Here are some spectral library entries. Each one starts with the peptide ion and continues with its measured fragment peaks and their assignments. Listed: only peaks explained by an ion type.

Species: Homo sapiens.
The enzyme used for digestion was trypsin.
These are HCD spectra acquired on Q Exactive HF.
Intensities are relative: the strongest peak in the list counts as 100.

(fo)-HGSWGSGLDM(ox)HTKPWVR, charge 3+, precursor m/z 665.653
166.0619 : 61 (b1)
175.1197 : 88 (y1)
195.0877 : 31 (a2)
223.0820 : 36 (b2)
292.1050 : 30 (b3-H2O)
310.1126 : 40 (b3)
460.2620 : 41 (y3)
557.3223 : 100 (y4)
644.3196 : 34 (prec-CH4SO+++)
659.6439 : 47 (prec-H2O+++)
685.4213 : 49 (y5)
718.3753 : 43 (y13-CH4SO++)
750.3834 : 30 (y13++)
786.4693 : 59 (y6)
907.3832 : 33 (b9-H2O)
Est. probability: 90%